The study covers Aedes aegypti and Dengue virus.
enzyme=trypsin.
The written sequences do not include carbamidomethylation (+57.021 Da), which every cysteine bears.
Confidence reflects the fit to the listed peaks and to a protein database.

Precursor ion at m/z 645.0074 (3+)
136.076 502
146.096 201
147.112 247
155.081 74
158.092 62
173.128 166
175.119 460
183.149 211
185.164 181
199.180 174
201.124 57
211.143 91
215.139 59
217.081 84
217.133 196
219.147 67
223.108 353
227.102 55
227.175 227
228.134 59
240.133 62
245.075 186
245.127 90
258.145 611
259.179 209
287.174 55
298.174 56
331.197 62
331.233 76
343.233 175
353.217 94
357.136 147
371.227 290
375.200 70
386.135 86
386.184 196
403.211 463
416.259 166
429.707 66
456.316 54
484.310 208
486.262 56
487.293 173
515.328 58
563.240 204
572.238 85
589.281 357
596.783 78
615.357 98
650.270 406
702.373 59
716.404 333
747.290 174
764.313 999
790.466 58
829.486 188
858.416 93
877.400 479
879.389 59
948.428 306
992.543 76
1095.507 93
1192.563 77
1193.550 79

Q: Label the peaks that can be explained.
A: 764.313 = y6, 258.145 = b3, 877.400 = y7, 403.211 = y3, 175.119 = y1, 650.270 = y5, 948.428 = y8, 371.227 = b4, 227.175 = internal LL, 484.310 = b5, 563.240 = y4, 217.133 = internal PF-CO, 386.184 = y3-NH3, 343.233 = a4, 199.180 = internal LL-CO, 747.290 = y6-NH3, 173.128 = internal VT-CO, 353.217 = b4-H2O, 1095.507 = y9, 245.127 = internal PF, 596.783 = y10++, 1192.563 = y10, 155.081 = internal GP, 158.092 = y1-NH3, 240.133 = b3-H2O, 228.134 = internal LN, 201.124 = internal VT, 456.316 = a5

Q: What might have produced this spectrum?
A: SGLLLVTGPFALNSCPMR [0.99]